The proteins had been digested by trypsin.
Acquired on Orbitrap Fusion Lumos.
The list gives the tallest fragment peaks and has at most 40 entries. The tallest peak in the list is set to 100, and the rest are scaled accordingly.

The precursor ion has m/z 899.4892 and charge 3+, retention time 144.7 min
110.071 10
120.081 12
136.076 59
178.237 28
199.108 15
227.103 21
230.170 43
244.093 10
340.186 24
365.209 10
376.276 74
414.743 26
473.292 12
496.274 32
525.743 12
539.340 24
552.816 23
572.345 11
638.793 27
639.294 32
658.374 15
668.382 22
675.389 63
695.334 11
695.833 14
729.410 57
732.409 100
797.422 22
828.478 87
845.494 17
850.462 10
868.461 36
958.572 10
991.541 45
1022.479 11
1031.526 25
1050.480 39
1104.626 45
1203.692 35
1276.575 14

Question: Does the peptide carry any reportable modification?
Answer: Yes. Modification entry: a TMT 6/10/11-plex tag on the N-terminus and a TMT 6/10/11-plex tag on K22.

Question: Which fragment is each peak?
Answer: 136.076 = imm Y, 230.170 = whole tag, 244.093 = int DQ, 376.276 = y(1), 473.292 = b(3), 658.374 = b(6), 675.389 = y(4), 729.410 = b(7), 732.409 = y(5), 828.478 = b(8), 845.494 = y(6), 958.572 = y(7), 991.541 = b(9), 1104.626 = b(10), 1203.692 = b(11)

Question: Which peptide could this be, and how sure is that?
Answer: [TMT6plex]-GSVAGGAVYLVYDQELLGPSDK[TMT6plex]
Conf.: 99%
Lower-ranked matches: none

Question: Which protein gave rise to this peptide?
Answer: MICOS complex subunit MIC13 (A0ABI7ZRZ0), residues 207 to 228; the same sequence is also encoded elsewhere (other genes: 3).

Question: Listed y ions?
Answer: y1, y4, y5, y6 and y7.